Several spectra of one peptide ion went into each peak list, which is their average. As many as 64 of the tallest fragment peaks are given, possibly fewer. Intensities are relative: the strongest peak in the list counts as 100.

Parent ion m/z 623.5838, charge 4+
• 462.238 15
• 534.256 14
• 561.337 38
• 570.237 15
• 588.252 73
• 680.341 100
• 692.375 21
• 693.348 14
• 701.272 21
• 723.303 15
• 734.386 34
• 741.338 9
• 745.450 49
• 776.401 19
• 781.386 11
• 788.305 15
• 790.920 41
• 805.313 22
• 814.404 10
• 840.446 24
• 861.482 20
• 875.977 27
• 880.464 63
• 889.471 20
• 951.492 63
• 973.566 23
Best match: WTEPNLAVIHGHYLDALGPFLK, probability 0.90
Modifications: none
Theoretical neutral mass: 2490.3060 Da
Backbone bonds with an ion: 8 of 21
Residues the ladder does not order: W1-E3, P4-L6, H10-Y13, L14-D15, A16-L17, G18-K22
Explained peaks:
561.337	y5
692.375	y19^3+
734.386	y13^2+
741.338	b6
745.450	y7
790.920	y14^2+
840.446	y15^2+
875.977	y16^2+
973.566	y9

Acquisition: The origin of the sample is Zea mays. Ion dissociation was performed by CID.